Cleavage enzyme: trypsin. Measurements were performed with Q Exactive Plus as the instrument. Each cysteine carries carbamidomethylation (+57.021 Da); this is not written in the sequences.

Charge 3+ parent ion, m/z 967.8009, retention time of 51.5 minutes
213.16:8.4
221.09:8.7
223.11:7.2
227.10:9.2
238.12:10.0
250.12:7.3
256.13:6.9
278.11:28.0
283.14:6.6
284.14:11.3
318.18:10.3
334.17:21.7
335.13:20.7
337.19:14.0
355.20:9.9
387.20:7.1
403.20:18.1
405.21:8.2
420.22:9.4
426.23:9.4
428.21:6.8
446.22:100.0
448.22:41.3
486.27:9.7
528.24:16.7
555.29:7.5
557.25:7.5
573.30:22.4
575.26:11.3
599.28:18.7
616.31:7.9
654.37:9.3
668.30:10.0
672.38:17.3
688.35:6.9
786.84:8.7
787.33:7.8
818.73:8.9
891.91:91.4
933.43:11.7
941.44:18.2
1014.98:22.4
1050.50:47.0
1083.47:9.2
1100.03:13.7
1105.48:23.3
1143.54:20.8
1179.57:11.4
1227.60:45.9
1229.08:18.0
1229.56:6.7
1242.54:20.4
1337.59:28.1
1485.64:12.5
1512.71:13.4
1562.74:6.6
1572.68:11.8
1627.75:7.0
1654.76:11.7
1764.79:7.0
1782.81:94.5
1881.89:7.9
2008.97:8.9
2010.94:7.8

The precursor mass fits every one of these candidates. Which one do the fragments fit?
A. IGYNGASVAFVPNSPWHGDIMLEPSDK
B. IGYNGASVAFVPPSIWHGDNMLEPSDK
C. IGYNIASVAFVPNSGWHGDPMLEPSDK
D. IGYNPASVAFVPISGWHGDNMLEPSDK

Option D: IGYNPASVAFVPISGWHGDNMLEPSDK. Ion matches (b and y): 6 for A, 9 for B, 7 for C and 21 for D.

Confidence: 99%
Explained peaks: 221.09 = int. GY, 227.10 = int. EP, 238.12 = int. PAS-H2O, 250.12 = int. YN-CO, 256.13 = int. PAS, 278.11 = int. YN, 283.14 = int. NPA, 318.18 = int. VAF, 334.17 = b3, 335.13 = int. GYN, 355.20 = int. PASV, 405.21 = int. SVAF, 420.22 = a4, 426.23 = int. PASVA, 428.21 = y4-H2O, 446.22 = y4, 448.22 = b4, 528.24 = b5-NH3, 573.30 = int. PASVAF, 575.26 = y5, 599.28 = b6-NH3, 616.31 = b6, 688.35 = y6, 786.84 = y14++, 891.91 = y16++, 933.43 = y8, 941.44 = y17++, 1014.98 = y18++, 1050.50 = y19++, 1100.03 = y20++, 1105.48 = y10, 1143.54 = y21++, 1227.60 = y23++, 1242.54 = y11, 1485.64 = y13, 1572.68 = y14, 1764.79 = y16-H2O, 1782.81 = y16, 1881.89 = y17, 2010.94 = y18-H2O